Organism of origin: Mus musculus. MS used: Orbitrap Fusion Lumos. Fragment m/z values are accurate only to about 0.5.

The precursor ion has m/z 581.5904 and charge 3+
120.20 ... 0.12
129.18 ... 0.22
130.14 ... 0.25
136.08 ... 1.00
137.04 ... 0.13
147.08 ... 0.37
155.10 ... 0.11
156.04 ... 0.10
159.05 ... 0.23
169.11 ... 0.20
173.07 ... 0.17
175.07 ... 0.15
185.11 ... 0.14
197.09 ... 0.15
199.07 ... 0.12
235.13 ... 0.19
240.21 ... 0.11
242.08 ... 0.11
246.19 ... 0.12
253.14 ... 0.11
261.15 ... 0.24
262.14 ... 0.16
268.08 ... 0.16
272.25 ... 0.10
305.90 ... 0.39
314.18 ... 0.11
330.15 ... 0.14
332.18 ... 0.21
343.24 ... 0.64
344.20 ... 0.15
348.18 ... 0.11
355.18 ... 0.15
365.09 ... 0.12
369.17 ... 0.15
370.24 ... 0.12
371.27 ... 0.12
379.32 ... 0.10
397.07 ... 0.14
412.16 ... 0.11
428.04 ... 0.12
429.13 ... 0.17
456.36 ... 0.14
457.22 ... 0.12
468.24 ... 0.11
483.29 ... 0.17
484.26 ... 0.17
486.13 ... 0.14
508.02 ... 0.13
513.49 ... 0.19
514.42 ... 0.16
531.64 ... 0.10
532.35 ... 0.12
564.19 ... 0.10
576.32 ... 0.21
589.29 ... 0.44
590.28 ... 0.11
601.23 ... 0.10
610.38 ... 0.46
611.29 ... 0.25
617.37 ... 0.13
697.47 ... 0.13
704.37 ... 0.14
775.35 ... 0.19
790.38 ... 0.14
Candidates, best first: {"FSIGS[+79.9663]DEDDSPGLPVK": 0.60, "FSIGSDEDDS[+79.9663]PGLPVK": 0.35}
Localization is not certain.
Protein: Anion exchange protein 3 (Slc4a3, P16283); Position in protein: 166-181; Protein's organism: Mus musculus; Neutral mass: 1741.749 Da
What each peak is under the best match:
147.08 y1+
246.19 y2+
343.24 y3+
456.36 y4+
513.49 y5+
610.38 y6+
305.90 y6++
697.47 y7+
235.13 b2+
348.18 b3+
130.14 y1-NH3+
330.15 b3-H2O+
589.29 b6-H3PO4+
590.28 b6-H3PO4+ 13C